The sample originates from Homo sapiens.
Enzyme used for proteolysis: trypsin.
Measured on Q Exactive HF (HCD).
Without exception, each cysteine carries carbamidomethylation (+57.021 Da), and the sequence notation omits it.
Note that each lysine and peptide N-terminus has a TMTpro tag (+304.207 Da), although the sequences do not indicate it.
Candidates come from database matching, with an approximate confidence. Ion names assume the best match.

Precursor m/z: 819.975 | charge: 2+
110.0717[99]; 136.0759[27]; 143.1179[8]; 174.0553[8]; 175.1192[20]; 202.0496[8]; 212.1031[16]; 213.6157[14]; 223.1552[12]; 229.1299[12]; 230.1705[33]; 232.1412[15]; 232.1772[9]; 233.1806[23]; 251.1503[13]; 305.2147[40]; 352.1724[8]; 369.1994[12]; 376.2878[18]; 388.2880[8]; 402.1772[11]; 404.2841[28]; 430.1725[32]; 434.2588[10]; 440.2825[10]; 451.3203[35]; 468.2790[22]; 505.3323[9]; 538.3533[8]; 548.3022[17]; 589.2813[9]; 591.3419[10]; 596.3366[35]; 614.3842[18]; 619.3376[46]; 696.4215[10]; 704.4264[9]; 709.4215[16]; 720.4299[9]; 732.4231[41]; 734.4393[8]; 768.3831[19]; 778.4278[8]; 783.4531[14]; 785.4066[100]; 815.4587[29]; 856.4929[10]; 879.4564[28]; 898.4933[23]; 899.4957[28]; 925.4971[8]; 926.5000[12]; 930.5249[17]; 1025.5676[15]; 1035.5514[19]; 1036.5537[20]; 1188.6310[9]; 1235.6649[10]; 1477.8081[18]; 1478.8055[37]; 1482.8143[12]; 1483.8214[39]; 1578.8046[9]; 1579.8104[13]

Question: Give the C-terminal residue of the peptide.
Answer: It is lysine (K).

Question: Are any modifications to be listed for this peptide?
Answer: No, none.

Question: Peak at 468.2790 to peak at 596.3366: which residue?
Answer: The spacing of 128.0576 matches glutamine (Q), whose residue mass is 128.0586.

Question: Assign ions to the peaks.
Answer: 451.3203 -> y1, 538.3533 -> y2, 696.4215 -> y4, 783.4531 -> y5, 930.5249 -> y6, 468.2790 -> b1, 596.3366 -> b2, 709.4215 -> b3, 856.4929 -> b4, 1188.6310 -> b8, 926.5000 -> b5-NH3, 440.2825 -> a1, 136.0759 -> imm. Y, 305.2147 -> intact tag

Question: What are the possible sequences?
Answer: YQIFSGTSK (prob. 99%)